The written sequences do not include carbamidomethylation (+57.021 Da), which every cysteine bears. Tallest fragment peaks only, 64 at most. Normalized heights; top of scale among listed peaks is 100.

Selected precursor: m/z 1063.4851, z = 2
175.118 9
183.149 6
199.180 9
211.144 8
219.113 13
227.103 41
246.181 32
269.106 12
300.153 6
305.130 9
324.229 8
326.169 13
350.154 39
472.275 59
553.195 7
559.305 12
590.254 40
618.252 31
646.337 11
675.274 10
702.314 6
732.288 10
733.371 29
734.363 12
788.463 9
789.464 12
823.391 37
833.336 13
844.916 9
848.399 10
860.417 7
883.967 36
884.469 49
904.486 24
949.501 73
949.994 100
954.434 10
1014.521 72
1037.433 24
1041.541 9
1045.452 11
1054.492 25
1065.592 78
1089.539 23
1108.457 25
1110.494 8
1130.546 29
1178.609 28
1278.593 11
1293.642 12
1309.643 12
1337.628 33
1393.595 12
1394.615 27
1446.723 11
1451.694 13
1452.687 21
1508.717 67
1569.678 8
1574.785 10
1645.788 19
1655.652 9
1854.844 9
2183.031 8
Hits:
* FAMMHGGTGFAGIDSSSPEVK 0.99
Molecular formula: C92H140N24O30S2
Intensity explained: 43%
Bond coverage: 15 of 20
From protein: Poly(rC)-binding protein 1 (PCBP1, Q15365)
Observed mass: 2124.956 Da
Residues the ladder does not order: F1-A2, G9-F10, G12-I13, P18-E19, V20-K21
What each peak is: 219.113 (b2); 246.181 (y2); 326.169 (internal PEV); 350.154 (b3); 472.275 (y4); 559.305 (y5); 590.254 (a5); 618.252 (b5); 646.337 (y6); 675.274 (b6); 732.288 (b7); 733.371 (y7); 823.391 (y17++); 833.336 (b8); 848.399 (y8); 954.434 (y19++); 1037.433 (b10); 1054.492 (p-H2O++); 1089.539 (y11); 1108.457 (b11); 1278.593 (b13); 1293.642 (y13); 1393.595 (b14); 1451.694 (y15); 1452.687 (y15 13C); 1508.717 (y16); 1645.788 (y17)

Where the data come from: This one is from Homo sapiens. The sample: strain: K562; treatment: none (nuclear proteome); extract: nuclear extract, FASP digest; method: label-free, SAX fractionation; fraction: SAX pH 6. The experiment used HCD for fragmentation.